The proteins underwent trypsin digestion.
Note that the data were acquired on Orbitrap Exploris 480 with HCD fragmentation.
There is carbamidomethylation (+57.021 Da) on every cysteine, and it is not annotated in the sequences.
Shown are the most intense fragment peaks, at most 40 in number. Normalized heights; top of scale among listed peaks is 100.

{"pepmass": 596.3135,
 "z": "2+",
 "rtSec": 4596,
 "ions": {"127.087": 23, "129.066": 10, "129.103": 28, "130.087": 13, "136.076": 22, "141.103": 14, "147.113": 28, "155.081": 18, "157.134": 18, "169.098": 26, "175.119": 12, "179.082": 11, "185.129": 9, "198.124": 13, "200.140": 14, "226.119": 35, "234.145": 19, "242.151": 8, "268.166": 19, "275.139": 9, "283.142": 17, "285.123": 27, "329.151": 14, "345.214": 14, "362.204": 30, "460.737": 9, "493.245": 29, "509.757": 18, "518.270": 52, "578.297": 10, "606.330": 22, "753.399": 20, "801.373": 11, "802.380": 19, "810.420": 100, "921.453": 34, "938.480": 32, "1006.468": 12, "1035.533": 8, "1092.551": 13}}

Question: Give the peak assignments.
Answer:
internal-GP-CO 127.087
internal-GA 129.066
a2 129.103
y1-NH3 130.087
y1 147.113
internal-GP 155.081
internal-PQ-CO 198.124
internal-PQ 226.119
y2 234.145
internal-GPQ 283.142
y4 362.204
y9-H2O(2+) 460.737
y5 493.245
y10-NH3(2+) 509.757
y10(2+) 518.270
y6 606.330
y7 753.399
y8 810.420
y9-NH3 921.453
y9 938.480
y10 1035.533
y11 1092.551

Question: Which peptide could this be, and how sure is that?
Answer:
#1 VGPQGFLMGASK [99%]

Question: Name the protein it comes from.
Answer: Fatty acyl-CoA reductase (A0A8R2AKD1), residues 252 to 263.

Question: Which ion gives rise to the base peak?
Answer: m/z 810.420, ion y8, the last 8 residues (GFLMGASK), charge 1+.

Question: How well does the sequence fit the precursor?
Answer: theoretical_mz=596.3132; error=+0.6 ppm.